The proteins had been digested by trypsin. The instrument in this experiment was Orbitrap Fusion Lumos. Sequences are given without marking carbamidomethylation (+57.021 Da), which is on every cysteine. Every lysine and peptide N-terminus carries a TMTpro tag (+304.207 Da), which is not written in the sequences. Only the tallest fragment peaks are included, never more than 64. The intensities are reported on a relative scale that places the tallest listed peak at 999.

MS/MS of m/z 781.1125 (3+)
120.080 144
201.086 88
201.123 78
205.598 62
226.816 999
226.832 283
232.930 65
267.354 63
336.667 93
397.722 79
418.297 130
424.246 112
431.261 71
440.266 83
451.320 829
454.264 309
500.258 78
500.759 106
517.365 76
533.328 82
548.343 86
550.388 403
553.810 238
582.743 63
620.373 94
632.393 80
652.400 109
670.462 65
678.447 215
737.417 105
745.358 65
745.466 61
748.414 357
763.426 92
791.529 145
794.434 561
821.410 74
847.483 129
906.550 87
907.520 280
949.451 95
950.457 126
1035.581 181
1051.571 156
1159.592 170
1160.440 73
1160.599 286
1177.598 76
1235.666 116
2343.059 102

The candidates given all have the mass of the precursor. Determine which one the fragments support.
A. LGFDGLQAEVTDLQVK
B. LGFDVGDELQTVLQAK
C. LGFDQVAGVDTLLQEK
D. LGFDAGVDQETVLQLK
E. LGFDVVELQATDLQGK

A, LGFDGLQAEVTDLQVK.

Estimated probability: 99%
Fragment matches:
451.320 y1
794.434 b5
550.388 y2
907.520 b6
678.447 y3
1035.581 b7
791.529 y4
120.080 imm F
418.297 b1
1235.666 b9
737.417 b4
906.550 y5